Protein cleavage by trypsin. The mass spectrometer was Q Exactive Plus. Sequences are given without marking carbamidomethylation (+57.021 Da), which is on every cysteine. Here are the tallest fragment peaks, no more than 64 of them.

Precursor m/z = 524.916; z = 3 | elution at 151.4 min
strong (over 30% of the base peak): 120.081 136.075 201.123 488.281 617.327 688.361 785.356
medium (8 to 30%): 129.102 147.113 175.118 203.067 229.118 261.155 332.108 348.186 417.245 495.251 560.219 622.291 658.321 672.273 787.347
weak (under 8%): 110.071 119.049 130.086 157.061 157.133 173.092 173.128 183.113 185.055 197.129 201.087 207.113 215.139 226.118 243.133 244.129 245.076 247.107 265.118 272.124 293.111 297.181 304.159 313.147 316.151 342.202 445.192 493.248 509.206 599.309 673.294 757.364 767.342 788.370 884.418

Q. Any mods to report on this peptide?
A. No modifications to list.

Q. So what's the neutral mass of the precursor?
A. 1571.726 Da, obtained as 3 × (m/z − 1.00728).

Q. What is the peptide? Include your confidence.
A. DIISDEIEYFSNK (prob. 90%)

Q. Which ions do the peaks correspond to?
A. {"120.08": "immonium F", "129.10": "y1-H2O", "130.09": "y1-NH3", "136.08": "immonium Y", "147.11": "y1", "185.06": "int SD-H2O", "201.12": "a2", "203.07": "int SD", "215.14": "int EI-CO", "229.12": "b2", "243.13": "int EI", "244.13": "y2-NH3", "245.08": "int DE", "261.16": "y2", "265.12": "int EY-CO", "293.11": "int EY", "316.15": "int ISD", "332.11": "int SDE", "342.20": "b3", "348.19": "y3", "445.19": "int ISDE", "495.25": "y4", "658.32": "y5"}
Probably mixed in: IGGHGAEYVAEALER (3+, m/z 524.60): y1 175.12, y2 304.16, y3 417.25, y4 488.28, b6 493.25, y5 617.33, b7 622.29, y6 688.36, b8 785.36